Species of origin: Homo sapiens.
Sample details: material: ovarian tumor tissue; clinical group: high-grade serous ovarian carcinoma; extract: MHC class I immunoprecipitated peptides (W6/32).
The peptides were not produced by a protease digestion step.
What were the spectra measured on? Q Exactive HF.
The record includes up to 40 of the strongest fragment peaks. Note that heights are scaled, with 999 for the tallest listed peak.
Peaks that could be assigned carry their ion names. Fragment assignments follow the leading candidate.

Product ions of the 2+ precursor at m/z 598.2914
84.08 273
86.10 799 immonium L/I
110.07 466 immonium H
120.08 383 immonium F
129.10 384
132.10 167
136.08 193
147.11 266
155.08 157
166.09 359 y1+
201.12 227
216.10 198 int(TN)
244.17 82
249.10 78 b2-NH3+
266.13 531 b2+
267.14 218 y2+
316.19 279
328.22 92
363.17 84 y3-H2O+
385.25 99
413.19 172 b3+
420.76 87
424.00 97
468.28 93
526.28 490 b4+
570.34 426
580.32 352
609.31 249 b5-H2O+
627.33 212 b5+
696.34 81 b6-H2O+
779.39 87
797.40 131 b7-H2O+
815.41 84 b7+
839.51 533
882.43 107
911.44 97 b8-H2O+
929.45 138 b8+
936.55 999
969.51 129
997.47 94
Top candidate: HQFITSTNTF, very high, 99%
Modifications: none; Molecular formula: C54H78N14O17; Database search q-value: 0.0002; From protein: Mucin-16 (MUC16, Q8WXI7); Location: 4357-4366; Observed mass: 1194.568 Da; Residues the ladder does not order: H1-Q2, S6-T7